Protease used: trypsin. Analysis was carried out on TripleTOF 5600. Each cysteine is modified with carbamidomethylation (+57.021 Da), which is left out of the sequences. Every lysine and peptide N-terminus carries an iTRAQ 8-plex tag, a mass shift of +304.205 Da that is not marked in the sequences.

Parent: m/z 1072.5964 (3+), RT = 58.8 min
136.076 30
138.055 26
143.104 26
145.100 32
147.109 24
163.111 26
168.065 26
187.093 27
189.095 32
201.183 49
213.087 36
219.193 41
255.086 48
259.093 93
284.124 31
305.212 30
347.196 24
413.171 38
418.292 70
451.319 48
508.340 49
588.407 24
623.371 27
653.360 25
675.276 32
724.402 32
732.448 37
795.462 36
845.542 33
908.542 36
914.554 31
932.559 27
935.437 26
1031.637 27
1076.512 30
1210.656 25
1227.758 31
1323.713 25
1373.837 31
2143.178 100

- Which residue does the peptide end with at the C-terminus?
  K = lysine.

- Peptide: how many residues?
  Residue count: 25.

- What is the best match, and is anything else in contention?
  IIGGSLSVTLQPDEAFDFILATDGK
Reliability: confident

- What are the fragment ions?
  305.212 [tag ion] | 418.292 [b1] | 451.319 [y1] | 508.340 [y2] | 588.407 [b3] | 623.371 [y3] | 724.402 [y4] | 732.448 [b5] | 795.462 [y5] | 845.542 [b6] | 908.542 [y6] | 914.554 [b7-H2O] | 932.559 [b7] | 1031.637 [b8] | 1227.758 [b10-H2O] | 1373.837 [b11]

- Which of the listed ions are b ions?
  b1, b3, b5, b6, b7, b8 and b11.

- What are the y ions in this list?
  y1, y2, y3, y4, y5 and y6.